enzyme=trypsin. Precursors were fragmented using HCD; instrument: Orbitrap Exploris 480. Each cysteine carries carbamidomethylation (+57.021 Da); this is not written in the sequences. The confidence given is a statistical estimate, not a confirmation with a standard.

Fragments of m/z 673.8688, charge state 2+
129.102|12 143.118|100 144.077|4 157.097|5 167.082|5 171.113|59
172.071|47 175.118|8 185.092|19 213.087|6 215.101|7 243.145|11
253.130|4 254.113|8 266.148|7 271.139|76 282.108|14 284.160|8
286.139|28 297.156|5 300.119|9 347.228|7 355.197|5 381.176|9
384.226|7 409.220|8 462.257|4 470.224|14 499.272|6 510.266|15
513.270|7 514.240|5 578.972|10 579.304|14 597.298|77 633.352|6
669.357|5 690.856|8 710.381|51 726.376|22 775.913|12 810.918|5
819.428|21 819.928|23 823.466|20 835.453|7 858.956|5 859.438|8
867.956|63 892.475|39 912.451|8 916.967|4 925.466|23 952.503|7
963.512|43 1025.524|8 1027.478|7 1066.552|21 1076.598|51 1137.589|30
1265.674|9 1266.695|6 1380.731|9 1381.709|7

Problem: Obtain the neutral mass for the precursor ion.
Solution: 1345.723 Da = 2 × (m/z − 1.00728).

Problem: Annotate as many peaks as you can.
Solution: 129.102 -> y1-18, 144.077 -> a2, 172.071 -> b2, 243.145 -> a3, 253.130 -> b3-18, 254.113 -> b3-17, 271.139 -> b3, 347.228 -> y3, 384.226 -> b4, 462.257 -> y4, 835.453 -> y7, 892.475 -> y8, 963.512 -> y9, 1076.598 -> y10

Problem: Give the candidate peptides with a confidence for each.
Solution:
- NGVLAGYPLDSLK [secure, 99%]
Likely also present: AVDPSVADKANELISTYAR, 3+, precursor 674.01. Ions: 171.113 -> b2, 175.118 -> y1, 286.139 -> b3, 409.220 -> y3, 470.224 -> b5, 510.266 -> y4, 597.298 -> y5, 710.381 -> y6, 823.466 -> y7, 952.503 -> y8, 1066.552 -> y9, 1137.589 -> y10, 1265.674 -> y11